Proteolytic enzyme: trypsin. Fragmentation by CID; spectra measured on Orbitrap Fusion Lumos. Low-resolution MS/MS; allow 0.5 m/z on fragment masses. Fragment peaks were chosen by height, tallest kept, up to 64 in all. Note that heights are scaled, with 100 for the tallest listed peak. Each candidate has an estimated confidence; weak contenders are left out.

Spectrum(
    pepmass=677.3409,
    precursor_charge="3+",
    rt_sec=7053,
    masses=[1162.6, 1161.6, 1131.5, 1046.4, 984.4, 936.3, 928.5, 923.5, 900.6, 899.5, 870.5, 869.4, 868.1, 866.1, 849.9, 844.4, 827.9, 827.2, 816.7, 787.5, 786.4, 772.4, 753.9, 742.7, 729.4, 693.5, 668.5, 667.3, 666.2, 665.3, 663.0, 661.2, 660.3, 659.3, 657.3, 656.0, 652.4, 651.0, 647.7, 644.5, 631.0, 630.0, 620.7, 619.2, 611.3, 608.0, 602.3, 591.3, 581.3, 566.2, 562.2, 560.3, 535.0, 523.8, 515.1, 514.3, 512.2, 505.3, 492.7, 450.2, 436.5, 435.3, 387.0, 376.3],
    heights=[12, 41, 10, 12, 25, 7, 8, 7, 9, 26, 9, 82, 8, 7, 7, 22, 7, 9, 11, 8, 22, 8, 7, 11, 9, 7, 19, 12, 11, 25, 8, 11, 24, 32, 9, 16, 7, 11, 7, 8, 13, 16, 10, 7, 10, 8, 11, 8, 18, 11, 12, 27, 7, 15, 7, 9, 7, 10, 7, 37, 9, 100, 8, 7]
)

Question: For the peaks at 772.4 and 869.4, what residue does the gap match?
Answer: The peaks are 97.0 apart, matching proline (P) with residue mass 97.1.

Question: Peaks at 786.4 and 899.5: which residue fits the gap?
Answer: Subtraction gives 113.1, which matches the residue mass of leucine or isoleucine (L/I) (113.1).

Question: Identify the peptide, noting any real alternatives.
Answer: (+229.16)-C(+57.02)GLPEIFDPPEELER
Estimated probability: 99%

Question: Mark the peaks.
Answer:
435.3 → y7^2
450.2 → b6^2
492.7 → y8^2
523.8 → b7^2
560.3 → b3
566.2 → y9^2
581.3 → b8^2
630.0 → b9^2
657.3 → b4 or y5-H2O
772.4 → y6
786.4 → b5
787.5 → b5 13C
869.4 → y7
870.5 → y7 13C
899.5 → b6
900.6 → b6 13C
928.5 → b14^2
984.4 → y8
1131.5 → y9
1161.6 → b8
1162.6 → b8 13C

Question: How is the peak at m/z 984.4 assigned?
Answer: Ion y8 is the peak at m/z 984.4: the last 8 residues (DPPEELER), charge 1+.

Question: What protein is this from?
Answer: NAD-dependent protein deacylase sirtuin-6 (SIRT6, Q8N6T7), residues 18 to 32.

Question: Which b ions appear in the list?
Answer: b3, b5, b6, b7, b8, b9 and b14.